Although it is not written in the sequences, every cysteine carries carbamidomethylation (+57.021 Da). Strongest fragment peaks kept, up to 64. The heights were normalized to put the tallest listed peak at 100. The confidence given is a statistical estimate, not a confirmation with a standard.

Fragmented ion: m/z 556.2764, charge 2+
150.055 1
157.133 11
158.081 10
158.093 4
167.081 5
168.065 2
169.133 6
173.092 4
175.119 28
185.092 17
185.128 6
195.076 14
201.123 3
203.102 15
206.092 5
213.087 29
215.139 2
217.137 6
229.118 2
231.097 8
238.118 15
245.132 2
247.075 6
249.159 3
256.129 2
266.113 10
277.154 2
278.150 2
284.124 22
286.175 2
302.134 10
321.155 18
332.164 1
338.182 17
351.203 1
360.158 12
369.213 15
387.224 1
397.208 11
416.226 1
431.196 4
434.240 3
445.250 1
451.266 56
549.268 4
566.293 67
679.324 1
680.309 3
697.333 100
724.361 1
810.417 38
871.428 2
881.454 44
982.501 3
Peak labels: 175.12 y1+, 338.18 y2+, 451.27 y3+, 566.29 y4+, 697.33 y5+, 810.42 y6+, 881.45 y7+, 982.50 y8+, 231.10 b2+, 302.13 b3+, 158.09 y1-NH3+, 321.16 y2-NH3+, 434.24 y3-NH3+, 549.27 y4-NH3+, 679.32 y5-H2O+, 680.31 y5-NH3+, 213.09 b2-H2O+, 284.12 b3-H2O+, 397.21 b4-H2O+, 203.10 a2+, 157.13 internal AL-CO, 173.09 internal TA, 185.13 internal AL, 201.12 internal DI-CO, 217.14 internal LM-CO, 229.12 internal DI, 245.13 internal LM, 247.08 internal MD, 249.16 internal IY-CO, 277.15 internal IY, 286.18 internal TAL, 360.16 internal LMD, 431.20 internal ALMD
Top hit: ETALMDIYR
Certainty: near certain
Alternative assignments: none
Formula: C48H78N12O16S; Monoisotopic mass: 1110.5379 Da; Error: +0.3 ppm; Share of listed intensity explained: 83%; Cleavages seen: 8 of 8; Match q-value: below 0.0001; Species: Ruegeria pomeroyi; Residues whose order the peaks leave open: none

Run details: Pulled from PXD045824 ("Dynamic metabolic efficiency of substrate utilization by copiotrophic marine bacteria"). The study's record names Alteromonas macleodii and Ruegeria pomeroyi DSS-3. Protein extracts, tryptic digest; trap and C18 Reprosil-Gold nanoLC column, 190 min formic acid/acetonitrile gradient; Orbitrap Fusion, orbitrap MS1 at 240000 resolution, data-dependent ion-trap MS/MS, label-free. Sample conditions: strain: DSS-3; material: cells; medium: glucose + acetate. The protease used was trypsin. The instrument used was Orbitrap Fusion.